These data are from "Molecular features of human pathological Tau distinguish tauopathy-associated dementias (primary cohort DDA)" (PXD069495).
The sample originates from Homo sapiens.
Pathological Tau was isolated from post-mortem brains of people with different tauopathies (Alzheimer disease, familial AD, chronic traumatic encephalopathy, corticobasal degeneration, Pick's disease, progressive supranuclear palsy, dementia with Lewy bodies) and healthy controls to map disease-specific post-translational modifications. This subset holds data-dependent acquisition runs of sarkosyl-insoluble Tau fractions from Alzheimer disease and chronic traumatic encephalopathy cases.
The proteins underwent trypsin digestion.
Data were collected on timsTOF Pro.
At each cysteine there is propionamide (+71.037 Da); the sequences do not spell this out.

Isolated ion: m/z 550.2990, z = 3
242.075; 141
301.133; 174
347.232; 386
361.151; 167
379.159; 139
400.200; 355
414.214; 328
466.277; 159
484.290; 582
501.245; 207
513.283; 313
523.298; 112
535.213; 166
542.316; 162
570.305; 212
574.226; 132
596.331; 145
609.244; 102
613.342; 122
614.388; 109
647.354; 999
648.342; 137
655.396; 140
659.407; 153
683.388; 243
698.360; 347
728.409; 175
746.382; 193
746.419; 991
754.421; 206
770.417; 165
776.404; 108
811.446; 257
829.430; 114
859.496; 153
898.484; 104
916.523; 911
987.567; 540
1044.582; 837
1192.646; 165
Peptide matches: {"VVGDSFGAGIVYHLSK": "99%"}
Modified residues: none | Molecular formula: C76H117N19O22 | Calculated mass: 1647.8621 Da | Matched intensity: 64% | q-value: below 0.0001 | Species: Homo sapiens
Matched peaks:
y(3)	347.232
int. VYH	400.200
int. YHL	414.214
y(4)-H2O	466.277
y(4)	484.290
int. YHLS	501.245
int. IVYH	513.283
y(11)^2+	596.331
y(5)	647.354
y(6)-H2O	728.409
y(6)	746.419
y(7)	859.496
y(8)	916.523
y(9)	987.567
y(10)	1044.582